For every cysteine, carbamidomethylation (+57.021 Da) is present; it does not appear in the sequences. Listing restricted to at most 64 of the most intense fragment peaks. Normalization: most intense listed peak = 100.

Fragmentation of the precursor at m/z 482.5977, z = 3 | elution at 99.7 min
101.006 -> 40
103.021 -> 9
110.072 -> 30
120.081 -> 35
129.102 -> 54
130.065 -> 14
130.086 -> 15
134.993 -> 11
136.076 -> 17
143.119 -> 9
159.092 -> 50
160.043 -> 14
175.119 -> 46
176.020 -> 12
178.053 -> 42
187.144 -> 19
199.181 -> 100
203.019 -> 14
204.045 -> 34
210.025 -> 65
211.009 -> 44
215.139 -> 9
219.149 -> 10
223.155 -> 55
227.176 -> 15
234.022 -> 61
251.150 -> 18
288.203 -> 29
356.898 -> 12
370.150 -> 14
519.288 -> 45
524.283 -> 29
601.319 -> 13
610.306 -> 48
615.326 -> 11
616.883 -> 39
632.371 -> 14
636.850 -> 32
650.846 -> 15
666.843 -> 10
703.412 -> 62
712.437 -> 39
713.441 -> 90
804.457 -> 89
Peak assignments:
  159.09 imm W
  175.12 y(1)
  199.18 a(2)
  227.18 b(2)
  519.29 y(4)
  524.28 y(9)++
  610.31 y(11)++
  632.37 y(5)
  666.84 y(12)++
  703.41 y(6)
  804.46 y(7)
Candidate: LLGDGWTAITKDR (very strong)
Modifications: none
Molecular formula: C64H104N18O20
Calculated monoisotopic mass: 1444.7674 Da
Backbone bonds with an ion: 8 of 12
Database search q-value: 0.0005
Source protein: Methionine aminopeptidase (map, Q9HXY1)
Protein positions: 215-227
Species: Pseudomonas aeruginosa
Order not shown by the fragments: G3-D4, G5-W6, T10-D12

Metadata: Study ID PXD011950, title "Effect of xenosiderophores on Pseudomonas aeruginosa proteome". The material is from Pseudomonas aeruginosa PAO1. Cleaved with trypsin. Instrument | Q Exactive.